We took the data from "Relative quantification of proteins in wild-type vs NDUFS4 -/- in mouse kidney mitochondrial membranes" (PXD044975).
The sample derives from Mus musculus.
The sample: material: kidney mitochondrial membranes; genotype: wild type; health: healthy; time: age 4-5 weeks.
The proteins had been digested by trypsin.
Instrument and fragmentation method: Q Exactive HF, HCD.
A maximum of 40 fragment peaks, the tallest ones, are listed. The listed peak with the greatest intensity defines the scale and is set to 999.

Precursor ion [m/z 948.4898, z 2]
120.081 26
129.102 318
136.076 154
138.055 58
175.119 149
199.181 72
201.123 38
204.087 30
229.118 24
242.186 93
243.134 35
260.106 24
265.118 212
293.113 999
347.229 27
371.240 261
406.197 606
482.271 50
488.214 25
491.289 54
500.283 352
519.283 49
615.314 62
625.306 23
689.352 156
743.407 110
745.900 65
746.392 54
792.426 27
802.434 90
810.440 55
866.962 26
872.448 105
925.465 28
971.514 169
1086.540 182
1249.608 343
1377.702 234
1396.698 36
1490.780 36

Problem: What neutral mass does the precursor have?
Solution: 1894.965 Da = 2 × (m/z − 1.00728).

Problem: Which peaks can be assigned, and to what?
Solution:
mz,ion
293.11,b2
406.20,b3
500.28,y4
1249.61,y10
371.24,y3
1377.70,y11
265.12,a2
1086.54,y9
971.51,y8
689.35,y11++
136.08,imm. Y
175.12,y1
743.41,y6
872.45,y7
242.19,internal-IK
802.43,y13++
745.90,y12++
615.31,y5
810.44,b6
491.29,a4
482.27,y4-H2O
519.28,b4
201.12,internal-VE-CO
1396.70,b11
1490.78,y12
243.13,internal-EL
925.47,b7
792.43,b6-H2O
866.96,y14++
229.12,internal-VE
625.31,y10++

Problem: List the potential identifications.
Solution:
1) YELIKYDVEKDEPVR - 99%

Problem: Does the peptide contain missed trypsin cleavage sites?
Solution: 2, C-terminal to K5 and K10.

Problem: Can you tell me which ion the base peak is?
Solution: At m/z 293.113 the ion is b2, which denotes the first 2 residues (YE), charge 1+.

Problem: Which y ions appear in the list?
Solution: y1, y3, y4, y5, y6, y7, y8, y9, y10, y11, y12, y13 and y14.

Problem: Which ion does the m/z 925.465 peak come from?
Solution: The ion at m/z 925.465 is b7, corresponding to the first 7 residues (YELIKYD), charge 1+.